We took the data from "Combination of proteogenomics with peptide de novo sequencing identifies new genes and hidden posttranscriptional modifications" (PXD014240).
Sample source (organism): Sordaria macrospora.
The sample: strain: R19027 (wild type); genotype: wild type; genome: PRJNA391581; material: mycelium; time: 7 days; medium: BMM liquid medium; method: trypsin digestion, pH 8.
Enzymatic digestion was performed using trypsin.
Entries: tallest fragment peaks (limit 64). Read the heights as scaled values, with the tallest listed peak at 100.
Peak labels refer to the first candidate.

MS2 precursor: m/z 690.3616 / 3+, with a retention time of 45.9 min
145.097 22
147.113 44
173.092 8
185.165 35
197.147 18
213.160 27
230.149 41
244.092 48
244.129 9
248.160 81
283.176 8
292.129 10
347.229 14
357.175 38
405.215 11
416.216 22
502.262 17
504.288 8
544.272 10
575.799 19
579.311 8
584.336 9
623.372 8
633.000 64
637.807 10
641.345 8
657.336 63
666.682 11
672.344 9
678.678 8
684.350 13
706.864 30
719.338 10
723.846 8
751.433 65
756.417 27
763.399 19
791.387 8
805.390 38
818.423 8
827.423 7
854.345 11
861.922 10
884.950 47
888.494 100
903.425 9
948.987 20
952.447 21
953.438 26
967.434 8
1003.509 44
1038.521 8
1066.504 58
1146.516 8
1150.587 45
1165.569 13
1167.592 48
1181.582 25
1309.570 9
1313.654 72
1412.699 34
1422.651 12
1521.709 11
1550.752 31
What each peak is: 147.113 is y1; 248.160 is y2; 347.229 is y3; 623.372 is y5; 751.433 is y7; 888.494 is y8; 1003.509 is y9; 502.262 is y9^2; 1150.587 is y10; 575.799 is y10^2; 1313.654 is y11; 657.336 is y11^2; 1412.699 is y12; 706.864 is y12^2; 763.399 is y13^2; 827.423 is y14^2; 884.950 is y15^2; 948.987 is y16^2; 633.000 is y16^3; 666.682 is y17^3; 173.092 is b2; 416.216 is b4; 544.272 is b5; 756.417 is b7; 1181.582 is b10; 723.846 is b13^2; 805.390 is b14^2; 861.922 is b15^2; 230.149 is y2-18; 818.423 is y14-18^2; 283.176 is b3-18; 145.097 is a2; 684.350 is prec-18^3; 185.165 is int. IV-28; 213.160 is int. IV; 244.092 is int. DQ; 244.129 is int. KD; 292.129 is int. GAY; 357.175 is int. DQI; 405.215 is int. GAYL
Best candidate: ATKDQIVYFDHGAYLVTK
Assignment confidence: almost certain
Alternative assignments: nothing close
Modified residues: none
Elemental formula: C96H145N23O28
Calculated monoisotopic mass: 2068.0629 Da
Explained intensity: 77%
Cleavages seen: 16 of 17
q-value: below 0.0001
Source protein: Rhamnogalacturonase A/B/Epimerase-like pectate lyase domain-containing protein (SMACR_09511, A0A8S8ZC93)
Observed mass: 2068.063 Da